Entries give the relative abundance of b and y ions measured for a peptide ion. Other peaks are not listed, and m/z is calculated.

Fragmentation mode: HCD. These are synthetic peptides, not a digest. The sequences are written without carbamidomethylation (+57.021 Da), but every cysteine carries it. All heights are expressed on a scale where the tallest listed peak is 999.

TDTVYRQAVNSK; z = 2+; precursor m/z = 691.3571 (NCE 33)
147.113 366 y_1
217.082 290 b_2
234.145 999 y_2
318.130 311 b_3
348.188 366 y_3
583.320 986 y_10++
736.362 205 b_6
864.421 143 b_7
935.458 442 b_8
1034.526 706 b_9
1148.569 425 b_10
1235.601 146 b_11

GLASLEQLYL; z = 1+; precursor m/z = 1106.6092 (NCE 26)
132.102 3 y_1
171.113 10 b_2
242.150 85 b_3
295.165 60 y_2
329.182 67 b_4
408.249 22 y_3
442.266 124 b_5
536.308 162 y_4
571.309 320 b_6
665.350 65 y_5
699.367 557 b_7
778.435 18 y_6
812.451 999 b_8
865.467 19 y_7
936.504 22 y_8
975.515 410 b_9

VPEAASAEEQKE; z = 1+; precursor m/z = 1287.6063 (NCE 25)
197.128 19 b_2
276.155 57 y_2
326.171 25 b_3
397.208 46 b_4
404.214 57 y_3
468.245 163 b_5
533.257 122 y_4
555.277 116 b_6
626.314 212 b_7
662.299 306 y_5
733.336 274 y_6
755.357 592 b_8
820.368 446 y_7
884.400 838 b_9
891.405 223 y_8
962.443 365 y_9
1012.458 943 b_10
1091.485 247 y_10
1140.553 999 b_11
1188.538 290 y_11

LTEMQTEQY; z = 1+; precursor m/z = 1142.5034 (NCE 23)
215.139 13 b_2
310.140 83 y_2
344.182 96 b_3
439.182 34 y_3
475.222 107 b_4
540.230 140 y_4
603.281 562 b_5
668.289 320 y_5
704.328 448 b_6
799.329 229 y_6
833.371 749 b_7
928.372 111 y_7
961.430 999 b_8
1029.419 15 y_8